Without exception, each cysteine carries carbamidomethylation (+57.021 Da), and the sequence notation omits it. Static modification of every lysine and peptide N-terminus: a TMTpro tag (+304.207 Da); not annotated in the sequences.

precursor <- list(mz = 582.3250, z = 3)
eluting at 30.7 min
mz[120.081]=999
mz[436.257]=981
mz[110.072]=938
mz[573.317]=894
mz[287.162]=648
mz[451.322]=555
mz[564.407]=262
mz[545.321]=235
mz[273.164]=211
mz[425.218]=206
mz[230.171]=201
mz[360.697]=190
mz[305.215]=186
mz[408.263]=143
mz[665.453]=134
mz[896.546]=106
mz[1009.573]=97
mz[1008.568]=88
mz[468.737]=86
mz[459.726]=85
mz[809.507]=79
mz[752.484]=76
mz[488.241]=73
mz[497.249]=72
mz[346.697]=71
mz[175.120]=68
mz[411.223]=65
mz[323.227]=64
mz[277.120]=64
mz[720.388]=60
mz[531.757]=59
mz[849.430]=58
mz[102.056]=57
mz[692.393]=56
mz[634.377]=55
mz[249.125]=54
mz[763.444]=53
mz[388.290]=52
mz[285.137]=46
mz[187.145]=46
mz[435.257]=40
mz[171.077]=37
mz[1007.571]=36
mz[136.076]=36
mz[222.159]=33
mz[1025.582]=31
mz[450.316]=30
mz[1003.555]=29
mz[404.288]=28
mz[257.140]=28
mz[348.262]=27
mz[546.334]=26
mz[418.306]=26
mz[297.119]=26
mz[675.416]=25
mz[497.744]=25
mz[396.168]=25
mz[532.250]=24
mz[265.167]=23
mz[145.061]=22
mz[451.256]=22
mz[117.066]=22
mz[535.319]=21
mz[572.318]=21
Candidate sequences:
#1 MHFESGSTLK (confidence 0.99)
Chemical formula: C65[13C]14H127N15[15N]4O22S
Source protein: Ubiquitin carboxyl-terminal hydrolase isozyme L3 (Uchl3, Q9JKB1)
Taxon: Mus musculus
Residues whose order the peaks leave open: none
Annotated peaks: 451.322 = y1, 564.407 = y2, 665.453 = y3, 752.484 = y4, 809.507 = y5, 896.546 = y6, 1025.582 = y7, 436.257 = b1, 573.317 = b2, 287.162 = b2(2+), 720.388 = b3, 360.697 = b3(2+), 849.430 = b4, 425.218 = b4(2+), 468.737 = b5(2+), 497.249 = b6(2+), 1007.571 = y7-18, 1008.568 = y7-17, 459.726 = b5-18(2+), 488.241 = b6-18(2+), 531.757 = b7-18(2+), 408.263 = a1, 545.321 = a2, 692.393 = a3, 117.066 = internal SG-28, 145.061 = internal SG, 249.125 = internal FE-28, 257.140 = internal HF-28, 277.120 = internal FE, 285.137 = internal HF, 102.056 = immonium E, 110.072 = immonium H, 120.081 = immonium F, 305.215 = whole tag, 1009.573 = y7-17 isotope

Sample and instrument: This one is from Mus musculus. Experimental condition: material: medial prefrontal cortex. Proteins were subjected to digestion with trypsin. Instrument = Orbitrap Fusion Lumos.